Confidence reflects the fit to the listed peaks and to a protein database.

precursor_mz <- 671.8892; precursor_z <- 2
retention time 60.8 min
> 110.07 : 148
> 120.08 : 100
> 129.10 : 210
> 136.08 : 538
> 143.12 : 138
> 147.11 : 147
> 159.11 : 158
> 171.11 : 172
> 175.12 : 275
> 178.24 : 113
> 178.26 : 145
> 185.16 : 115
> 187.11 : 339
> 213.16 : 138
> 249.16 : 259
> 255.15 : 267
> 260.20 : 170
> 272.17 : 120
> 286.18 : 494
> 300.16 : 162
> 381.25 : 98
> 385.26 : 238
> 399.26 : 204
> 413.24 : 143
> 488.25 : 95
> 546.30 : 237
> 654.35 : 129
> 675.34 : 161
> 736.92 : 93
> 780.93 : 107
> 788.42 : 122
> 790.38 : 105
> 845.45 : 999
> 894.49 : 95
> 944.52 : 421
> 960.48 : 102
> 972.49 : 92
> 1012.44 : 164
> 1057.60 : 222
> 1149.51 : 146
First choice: SVVLVGLEGQSVR (99%)
Modified residues: none
Calculated mass: 1341.7616 Da
Explained intensity: 54%
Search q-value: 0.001
Observed mass: 1341.764 Da
Termini: one end was not made by the enzyme
Fragment annotation: 175.12 is y1; 546.30 is y5; 675.34 is y6; 788.42 is y7; 845.45 is y8; 944.52 is y9; 1057.60 is y10; 187.11 is b2; 286.18 is b3; 399.26 is b4; 381.25 is b4-H2O; 159.11 is a2; 143.12 is internal GL-CO; 171.11 is internal GL; 185.16 is internal VL-CO; 213.16 is internal VL; 300.16 is internal GLE

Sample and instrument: Sample: Moorella thermoacetica ATCC 39073. Recorded for this sample: strain: ATCC 39073. Digestion enzyme: trypsin. Acquired on Orbitrap Fusion Lumos with HCD.